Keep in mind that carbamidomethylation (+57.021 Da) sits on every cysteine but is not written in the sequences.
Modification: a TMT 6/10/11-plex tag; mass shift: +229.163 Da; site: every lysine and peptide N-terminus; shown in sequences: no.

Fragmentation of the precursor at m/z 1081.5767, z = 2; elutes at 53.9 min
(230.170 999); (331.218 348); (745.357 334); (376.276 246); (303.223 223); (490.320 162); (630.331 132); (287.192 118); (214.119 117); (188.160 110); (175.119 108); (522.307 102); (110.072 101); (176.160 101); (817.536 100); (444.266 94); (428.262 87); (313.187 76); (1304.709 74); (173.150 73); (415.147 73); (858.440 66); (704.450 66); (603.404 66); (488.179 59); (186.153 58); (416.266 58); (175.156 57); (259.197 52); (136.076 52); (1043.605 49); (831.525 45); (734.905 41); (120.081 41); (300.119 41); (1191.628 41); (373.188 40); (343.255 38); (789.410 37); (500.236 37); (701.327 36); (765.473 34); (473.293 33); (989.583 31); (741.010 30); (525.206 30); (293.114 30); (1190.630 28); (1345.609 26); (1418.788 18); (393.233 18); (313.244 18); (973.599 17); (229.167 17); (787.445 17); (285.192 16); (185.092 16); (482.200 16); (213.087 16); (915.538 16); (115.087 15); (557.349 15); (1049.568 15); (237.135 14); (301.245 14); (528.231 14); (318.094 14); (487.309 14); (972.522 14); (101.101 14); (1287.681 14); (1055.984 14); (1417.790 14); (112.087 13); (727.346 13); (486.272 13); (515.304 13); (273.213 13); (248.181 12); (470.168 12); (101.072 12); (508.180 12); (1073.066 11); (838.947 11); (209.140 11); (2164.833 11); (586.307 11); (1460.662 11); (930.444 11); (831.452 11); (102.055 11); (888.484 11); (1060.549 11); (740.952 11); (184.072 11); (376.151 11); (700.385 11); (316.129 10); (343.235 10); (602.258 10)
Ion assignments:
m/z 376.276: y1 +K
m/z 490.320: y2 +N
m/z 603.404: y3 +L
m/z 704.450: y4 +T
m/z 817.536: y5 +L
m/z 989.583: y7 +GD
m/z 1304.709: y9 +PW(+31.99)
m/z 1417.790: y10 +L
m/z 331.218: b1 +T
m/z 515.304: b3 +PS
m/z 630.331: b4 +D
m/z 745.357: b5 +D
m/z 858.440: b6 +L
m/z 1345.609: b10
m/z 473.293: y2-17
m/z 915.538: y6-17
m/z 1190.630: y8-17
m/z 1287.681: y9-17
m/z 727.346: b5-18
m/z 303.223: a1
m/z 487.309: a3
m/z 1073.066: prec-17^2
m/z 300.119: int. PSD
m/z 318.094: int. SDD
m/z 415.147: int. PSDD
m/z 488.179: int. PW(+31.99)GD
m/z 528.231: int. PSDDL
m/z 230.170: whole tag
m/z 1191.628: y8-17+i
m/z 1418.788: y10+i
Match: TPSDDLPW(+31.99)GDLTLNK (confidence 0.90)
Mods: dioxidation on W8 | Formula: C90[13C]8H154N20[15N]2O32 | Intensity explained: 58% | Cleavages seen: 11 of 14 | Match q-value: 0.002 | Organism: Mus musculus | Precursor neutral mass: 2161.139 Da | Residues the ladder does not order: P2-S3, P7-W8, G9-D10

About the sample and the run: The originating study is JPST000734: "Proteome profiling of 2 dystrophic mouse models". Organism: Mus musculus. Experimental condition: strain: C57BL/6 background; material: tibialis anterior muscle; health: mixed: healthy and Duchenne muscular dystrophy models; time: 80 weeks of age; multiplexed genotypes: wild type, mdx, mdx52 (3 mice each); fraction: IEF fraction 09. The proteins had been digested by trypsin. MS instrument: Q Exactive | fragmentation: HCD.